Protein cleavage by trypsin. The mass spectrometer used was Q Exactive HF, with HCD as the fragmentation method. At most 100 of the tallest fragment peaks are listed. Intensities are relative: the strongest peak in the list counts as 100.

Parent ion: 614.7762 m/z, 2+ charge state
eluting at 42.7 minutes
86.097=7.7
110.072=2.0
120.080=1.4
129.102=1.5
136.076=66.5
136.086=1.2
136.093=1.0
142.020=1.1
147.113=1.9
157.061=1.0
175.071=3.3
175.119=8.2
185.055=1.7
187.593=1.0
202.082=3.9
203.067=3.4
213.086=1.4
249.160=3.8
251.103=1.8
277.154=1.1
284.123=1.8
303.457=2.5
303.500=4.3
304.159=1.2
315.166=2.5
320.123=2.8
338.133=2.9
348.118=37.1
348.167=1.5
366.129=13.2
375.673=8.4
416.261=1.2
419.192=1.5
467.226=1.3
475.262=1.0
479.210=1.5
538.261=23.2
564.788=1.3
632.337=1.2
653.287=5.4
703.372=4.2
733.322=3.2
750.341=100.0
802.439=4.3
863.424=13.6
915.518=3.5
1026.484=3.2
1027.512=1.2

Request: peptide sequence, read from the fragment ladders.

Converting the precursor at m/z 614.7762 (2+) to neutral mass gives 1227.538 Da.

We read the y series from the C-terminus, starting from water plus a proton (19.018):
y1 175.119: +156.101 = R
y2 304.159: +129.040 = E
y3 467.226: +163.067 = Y
y4 538.261: +71.035 = A
y5 653.287: +115.026 = D
y6 750.341: +97.054 = P
y7 863.424: +113.083 = L/I
y8 1026.484: +163.060 = Y
Remainder from the last y ion to MH+: 202.06 = a gap, perhaps A + M, or C + V, or D + S

b series, read from the N-terminus, beginning at a proton (1.007):
b2 203.067: +202.060 = a gap, perhaps A + M, or C + V, or D + S
b3 366.129: +163.062 = Y
b4 479.210: +113.081 = L/I

Putting the steps together: <gap 202.060>YLPDAYER. This is not a full sequence. I and L are not distinguished.

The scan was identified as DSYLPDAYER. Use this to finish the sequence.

DS weighs 202.059, for the gap of 202.060.
The peptide's calculated mass is 1227.541 Da.

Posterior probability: 99%
Labelled peaks: y1 = 175.119, y2 = 304.159, y3 = 467.226, y4 = 538.261, y5 = 653.287, y6 = 750.341, y6²⁺ = 375.673, y7 = 863.424, y8 = 1026.484, b2 = 203.067, b3 = 366.129, b4 = 479.210, y6-NH3 = 733.322, b2-H2O = 185.055, b3-H2O = 348.118, a2 = 175.071, a3 = 338.133, internal PD = 213.086, internal YL-CO = 249.160, internal SY = 251.103, internal YL = 277.154, internal PDA = 284.123, L/I immonium = 86.097, Y immonium = 136.076